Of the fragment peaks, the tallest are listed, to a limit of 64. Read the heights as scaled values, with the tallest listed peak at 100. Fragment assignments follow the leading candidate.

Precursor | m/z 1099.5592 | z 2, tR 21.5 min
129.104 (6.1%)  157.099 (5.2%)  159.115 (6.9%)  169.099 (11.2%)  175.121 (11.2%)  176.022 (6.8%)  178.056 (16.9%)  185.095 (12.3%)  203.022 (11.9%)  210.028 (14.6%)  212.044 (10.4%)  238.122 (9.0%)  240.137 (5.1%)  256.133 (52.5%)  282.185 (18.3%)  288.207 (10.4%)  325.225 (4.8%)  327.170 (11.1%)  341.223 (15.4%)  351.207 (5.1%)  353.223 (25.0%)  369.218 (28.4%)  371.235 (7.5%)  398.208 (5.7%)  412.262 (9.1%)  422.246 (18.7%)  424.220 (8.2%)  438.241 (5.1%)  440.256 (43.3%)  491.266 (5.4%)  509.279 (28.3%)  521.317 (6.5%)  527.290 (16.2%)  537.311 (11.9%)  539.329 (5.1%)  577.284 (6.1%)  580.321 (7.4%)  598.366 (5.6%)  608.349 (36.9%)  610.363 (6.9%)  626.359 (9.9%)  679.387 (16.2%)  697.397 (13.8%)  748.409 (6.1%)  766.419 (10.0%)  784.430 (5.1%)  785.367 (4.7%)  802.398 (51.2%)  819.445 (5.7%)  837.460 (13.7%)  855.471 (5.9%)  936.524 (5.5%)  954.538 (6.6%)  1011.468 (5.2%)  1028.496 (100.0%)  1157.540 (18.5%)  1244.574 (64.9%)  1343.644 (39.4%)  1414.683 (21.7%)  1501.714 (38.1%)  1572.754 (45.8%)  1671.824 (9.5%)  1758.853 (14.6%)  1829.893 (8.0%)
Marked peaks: 175.12 = y1 +R, 288.21 = y2 +L, 577.28 = y4 +C[+57.0215]E, 802.40 = y6 +PQ, 1028.50 = y8 +PE, 1157.54 = y9 +E, 1244.57 = y10 +S, 1343.64 = y11 +V, 1414.68 = y12 +A, 1501.71 = y13 +S, 1572.75 = y14 +A, 1671.82 = y15 +V, 1758.85 = y16 +S, 1829.89 = y17 +A, 185.10 = b2 +SP, 256.13 = b3 +A, 369.22 = b4 +L, 440.26 = b5 +A, 527.29 = b6 +S, 626.36 = b7 +V, 697.40 = b8 +A, 784.43 = b9 +S, 855.47 = b10 +A, 954.54 = b11 +V, 785.37 = y6-NH3, 1011.47 = y8-NH3, 238.12 = b3-H2O, 351.21 = b4-H2O, 422.25 = b5-H2O, 509.28 = b6-H2O, 608.35 = b7-H2O, 679.39 = b8-H2O, 766.42 = b9-H2O, 837.46 = b10-H2O, 936.52 = b11-H2O, 157.10 = a2, 341.22 = a4, 412.26 = a5, 598.37 = a7, 169.10 = int. PA, 282.19 = int. PAL, 353.22 = int. PALA, 371.24 = int. LASV, 539.33 = int. PALASV
Top candidate: SPALASVASAVSEPEPQC[+57.0215]ELR
Confidence: good
Monoisotopic mass: 2197.0685 Da | Mass error: +16.1 ppm | Share of listed intensity explained: 84% | Taxon: Mus musculus | Order not shown by the fragments: S1-P2, P14-E15, P16-Q17, C18-E19

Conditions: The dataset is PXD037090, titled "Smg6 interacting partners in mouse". Biological source: Mus musculus. Sample conditions: material: testis lysate; treatment: immunoprecipitation with anti-SMG7. Enzyme used for proteolysis: trypsin. How were the spectra acquired? On LTQ Orbitrap Elite, using HCD.